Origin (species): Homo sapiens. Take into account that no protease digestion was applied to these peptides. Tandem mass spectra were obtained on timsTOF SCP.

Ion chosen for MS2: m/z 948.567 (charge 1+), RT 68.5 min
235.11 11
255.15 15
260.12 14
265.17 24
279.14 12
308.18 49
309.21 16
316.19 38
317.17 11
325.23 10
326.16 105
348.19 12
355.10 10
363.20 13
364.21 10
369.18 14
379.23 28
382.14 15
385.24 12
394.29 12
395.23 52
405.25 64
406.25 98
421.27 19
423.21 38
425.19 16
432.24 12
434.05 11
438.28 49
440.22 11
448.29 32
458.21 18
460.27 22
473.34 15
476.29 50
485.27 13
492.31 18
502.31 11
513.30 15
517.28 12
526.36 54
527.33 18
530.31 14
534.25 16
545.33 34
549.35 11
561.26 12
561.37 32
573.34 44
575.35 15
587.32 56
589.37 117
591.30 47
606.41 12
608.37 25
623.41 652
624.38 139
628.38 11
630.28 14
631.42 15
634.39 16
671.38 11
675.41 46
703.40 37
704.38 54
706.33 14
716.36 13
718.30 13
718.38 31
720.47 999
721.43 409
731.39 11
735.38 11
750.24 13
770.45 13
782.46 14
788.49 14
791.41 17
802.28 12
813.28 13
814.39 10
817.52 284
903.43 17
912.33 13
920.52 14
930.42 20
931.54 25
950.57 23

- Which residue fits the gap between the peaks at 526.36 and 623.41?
  Difference 97.05, in line with proline (P) (residue mass 97.05).

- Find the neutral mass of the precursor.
  The expression (m/z − 1.00728) × 1 evaluates to 947.560 Da.

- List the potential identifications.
  MPPPPALLL - confident

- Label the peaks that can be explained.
  326.16 -> b3; 363.20 -> int(PPPA); 379.23 -> int(PPAL); 423.21 -> b4; 476.29 -> int(PPPAL); 526.36 -> y5; 573.34 -> int(PPPPAL); 589.37 -> int(PPPALL); 591.30 -> b6; 623.41 -> y6; 704.38 -> b7; 720.47 -> y7; 817.52 -> y8; 931.54 -> precursor-17

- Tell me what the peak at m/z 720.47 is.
  The ion observed at m/z 720.47 is y7. It represents the last 7 residues (PPPALLL), charge 1+.

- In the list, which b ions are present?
  b3, b4, b6 and b7.

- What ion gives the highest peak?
  The ion y7 accounts for m/z 720.47: the last 7 residues (PPPALLL), charge 1+.

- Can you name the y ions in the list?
  y5, y6, y7 and y8.